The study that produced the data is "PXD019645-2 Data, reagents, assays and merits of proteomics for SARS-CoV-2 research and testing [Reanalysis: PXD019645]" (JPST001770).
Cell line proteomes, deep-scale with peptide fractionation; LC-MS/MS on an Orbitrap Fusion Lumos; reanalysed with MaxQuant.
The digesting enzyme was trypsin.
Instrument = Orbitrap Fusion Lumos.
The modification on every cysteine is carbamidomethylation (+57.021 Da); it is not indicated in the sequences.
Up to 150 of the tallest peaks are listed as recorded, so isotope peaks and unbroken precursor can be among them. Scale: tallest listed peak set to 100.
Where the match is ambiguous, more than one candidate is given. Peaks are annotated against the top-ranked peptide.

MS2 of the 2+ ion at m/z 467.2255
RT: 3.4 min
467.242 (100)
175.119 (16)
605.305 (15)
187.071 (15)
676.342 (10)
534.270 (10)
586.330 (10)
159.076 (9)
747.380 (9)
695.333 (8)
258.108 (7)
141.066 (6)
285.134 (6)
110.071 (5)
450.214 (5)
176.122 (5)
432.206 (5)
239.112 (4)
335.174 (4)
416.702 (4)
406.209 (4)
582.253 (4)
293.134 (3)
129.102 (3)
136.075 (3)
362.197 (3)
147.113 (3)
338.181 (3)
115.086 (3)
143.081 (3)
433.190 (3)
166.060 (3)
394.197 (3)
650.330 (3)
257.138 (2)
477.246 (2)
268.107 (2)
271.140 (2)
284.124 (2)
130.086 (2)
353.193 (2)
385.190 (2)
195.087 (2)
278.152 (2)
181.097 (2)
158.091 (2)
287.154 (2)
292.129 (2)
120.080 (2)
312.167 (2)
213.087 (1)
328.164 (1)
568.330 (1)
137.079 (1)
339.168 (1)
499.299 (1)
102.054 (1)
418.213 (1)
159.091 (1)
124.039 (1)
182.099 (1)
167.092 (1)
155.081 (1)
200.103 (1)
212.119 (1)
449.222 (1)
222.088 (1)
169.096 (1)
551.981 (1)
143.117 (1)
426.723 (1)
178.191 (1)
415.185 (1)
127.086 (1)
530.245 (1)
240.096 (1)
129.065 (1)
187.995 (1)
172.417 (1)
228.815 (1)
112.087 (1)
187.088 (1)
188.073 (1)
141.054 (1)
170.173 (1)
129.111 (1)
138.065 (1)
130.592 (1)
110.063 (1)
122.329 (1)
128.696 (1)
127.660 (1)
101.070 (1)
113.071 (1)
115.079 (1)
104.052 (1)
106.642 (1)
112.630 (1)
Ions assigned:
m/z 147.113: y1+
m/z 278.152: y2+
m/z 335.174: y3+
m/z 406.209: y4+
m/z 477.246: y5+
m/z 534.270: y6+
m/z 605.305: y7+
m/z 676.342: y8+
m/z 747.380: y9+
m/z 187.071: b2+
m/z 258.108: b3+
m/z 129.102: y1-H2O+
m/z 130.086: y1-NH3+
m/z 240.096: b3-H2O+
m/z 159.076: a2+
m/z 200.103: int. AAG
m/z 271.140: int. AAAG
m/z 102.054: immonium E
m/z 104.052: immonium M
m/z 188.073: b2+ M+1
Rank 1: GEAAAGAAGMK
Match probability: 0.99
Runners-up: none found
Modifications: none
Chemical formula: C37H64N12O14S
Theoretical neutral mass: 932.4386 Da
Precursor mass error: -2.3 ppm
Matched intensity: 28%
Cleavages seen: 9 of 10
Order not fixed by the main ion series: G1-E2